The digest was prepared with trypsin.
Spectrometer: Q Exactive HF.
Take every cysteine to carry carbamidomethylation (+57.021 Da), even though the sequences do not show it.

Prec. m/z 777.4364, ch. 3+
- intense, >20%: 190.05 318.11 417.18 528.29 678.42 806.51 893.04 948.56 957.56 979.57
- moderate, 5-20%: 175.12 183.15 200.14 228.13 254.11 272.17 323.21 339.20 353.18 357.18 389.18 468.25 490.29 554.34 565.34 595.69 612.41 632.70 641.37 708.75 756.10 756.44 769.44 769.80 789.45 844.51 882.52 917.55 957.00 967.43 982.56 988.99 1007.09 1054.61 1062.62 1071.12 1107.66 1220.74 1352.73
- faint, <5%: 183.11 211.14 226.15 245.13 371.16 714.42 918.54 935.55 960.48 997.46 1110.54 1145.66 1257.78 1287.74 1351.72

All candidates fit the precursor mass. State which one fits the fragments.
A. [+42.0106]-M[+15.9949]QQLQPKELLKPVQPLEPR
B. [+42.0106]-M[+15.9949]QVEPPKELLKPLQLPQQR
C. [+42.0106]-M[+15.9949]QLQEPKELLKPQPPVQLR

The peptide is [+42.0106]-M[+15.9949]QVEPPKELLKPLQLPQQR (B). Series b and y, matched ions: 6 for A, 20 for B and 5 for C.

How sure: 99%
Fragment ions:
979.57,y8
893.04,y15^2+
190.05,b1
318.11,b2
528.29,y4
417.18,b3
678.42,internal-PPKELL
957.56,y16^2+
948.56,y16-H2O^2+
490.29,y8^2+
756.44,p-CH4SO^3+ iso1
1107.66,y9
641.37,y5
756.10,p-CH4SO^3+
357.18,internal-QVE
389.18,a3
254.11,b2-CH4SO
1007.09,y17^2+
1071.12,y18^2+
882.52,y7
200.14,internal-QV-CO
175.12,y1
1062.62,y18-NH3^2+
228.13,internal-QV
554.34,y9^2+
844.51,y14^2+
353.18,b3-CH4SO
565.34,internal-PPKEL
339.20,internal-PLQ
323.21,internal-PPK
1220.74,y10
1352.73,b11 iso1
183.15,internal-PL-CO
1351.72,b11
997.46,b8
1110.54,b9
226.15,internal-PK
714.42,y18^3+
1287.74,b11-CH4SO
211.14,internal-PL